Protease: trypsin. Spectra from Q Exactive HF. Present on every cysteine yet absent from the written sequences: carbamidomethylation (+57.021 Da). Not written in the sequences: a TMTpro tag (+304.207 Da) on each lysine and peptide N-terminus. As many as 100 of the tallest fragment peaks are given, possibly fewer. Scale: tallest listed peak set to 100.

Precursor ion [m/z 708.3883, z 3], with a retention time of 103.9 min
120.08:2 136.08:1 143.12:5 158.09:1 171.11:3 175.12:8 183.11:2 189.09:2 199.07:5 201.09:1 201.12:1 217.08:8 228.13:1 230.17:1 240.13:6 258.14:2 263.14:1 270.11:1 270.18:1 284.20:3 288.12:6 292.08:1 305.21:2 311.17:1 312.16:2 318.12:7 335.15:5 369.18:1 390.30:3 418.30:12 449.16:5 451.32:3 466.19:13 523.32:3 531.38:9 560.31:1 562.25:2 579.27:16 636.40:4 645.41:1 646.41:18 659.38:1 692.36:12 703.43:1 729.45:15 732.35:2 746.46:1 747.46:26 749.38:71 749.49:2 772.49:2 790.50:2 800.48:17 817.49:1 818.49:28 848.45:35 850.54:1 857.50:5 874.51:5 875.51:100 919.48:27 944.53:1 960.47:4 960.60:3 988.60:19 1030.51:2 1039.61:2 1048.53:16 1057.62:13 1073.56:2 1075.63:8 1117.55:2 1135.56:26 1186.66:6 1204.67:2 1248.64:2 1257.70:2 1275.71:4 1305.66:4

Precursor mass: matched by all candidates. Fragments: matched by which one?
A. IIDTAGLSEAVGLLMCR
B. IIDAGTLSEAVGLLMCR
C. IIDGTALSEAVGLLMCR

A fits best. Count the b and y ions that match: 22 for A, 19 for B and 20 for C.

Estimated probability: 99%
Fragment assignments: b6 875.51 | y6 749.38 | y7 848.45 | b5 818.49 | y8 919.48 | y10 1135.56 | b4 747.46 | b7 988.60 | b3 646.41 | b5-H2O 800.48 | y4 579.27 | y9 1048.53 | b4-H2O 729.45 | y3 466.19 | b8-H2O 1057.62 | y5 692.36 | b1 418.30 | b2 531.38 | b8 1075.63 | y1 175.12 | internal DT 217.08 | y2-NH3 318.12 | internal DTA 288.12 | internal GLS-H2O 240.13 | b9-H2O 1186.66 | internal GL-CO 143.12 | y2 335.15 | b6-H2O 857.50 | y3-NH3 449.16 | internal DT-H2O 199.07 | b10 1275.71 | y12 1305.66 | a7 960.60 | internal GL 171.11 | internal GLL 284.20 | a1 390.30 | internal GLS 258.14 | internal DT-CO 189.09 | a5 790.50 | y9-H2O 1030.51 | b9 1204.67 | intact tag 305.21 | y10-H2O 1117.55 | y6-NH3 732.35 | b10-H2O 1257.70 | y4-NH3 562.25 | y11 1248.64 | internal LS-H2O 183.11 | y1-NH3 158.09 | internal DTA-H2O 270.11 | internal LS 201.12 | internal MC 292.08 | internal EA 201.09 | internal VGL 270.18 | internal AVG 228.13